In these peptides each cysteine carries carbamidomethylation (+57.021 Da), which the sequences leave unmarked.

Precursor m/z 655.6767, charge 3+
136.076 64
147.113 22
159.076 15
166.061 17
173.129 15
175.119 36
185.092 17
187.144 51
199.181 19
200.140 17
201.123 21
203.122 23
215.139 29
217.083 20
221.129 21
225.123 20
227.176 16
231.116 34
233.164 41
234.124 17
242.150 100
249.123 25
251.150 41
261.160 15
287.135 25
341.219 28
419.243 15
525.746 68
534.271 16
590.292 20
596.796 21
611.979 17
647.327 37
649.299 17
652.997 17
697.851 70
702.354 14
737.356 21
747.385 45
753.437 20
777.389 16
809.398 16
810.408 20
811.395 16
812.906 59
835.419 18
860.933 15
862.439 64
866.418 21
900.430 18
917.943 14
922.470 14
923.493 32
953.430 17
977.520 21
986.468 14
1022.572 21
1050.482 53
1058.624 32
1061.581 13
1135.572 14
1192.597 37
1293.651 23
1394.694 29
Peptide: IQVMVTTGGTSLKDDIMR - very strong, 99%
PTMs: none
Monoisotopic mass: 1964.0071 Da
Backbone bonds with an ion: 12 of 17
Order taken from the database: I1-Q2, G9-L12, I16-M17
Peak assignments:
y1: 175.119
b2-NH3: 225.123
b2: 242.150
b3: 341.219
y3: 419.243
y4: 534.271
y11^2+: 596.796
y12^2+: 647.327
y5: 649.299
y13^2+: 697.851
y14^2+: 747.385
y6: 777.389
y15^2+: 812.906
y16^2+: 862.439
y10: 1135.572
y11: 1192.597
y12: 1293.651
y13: 1394.694

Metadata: Sample conditions: organism: Frankia alni; strain: ACN14a. The digest was prepared with trypsin. The experiment used Q Exactive HF as its mass spectrometer.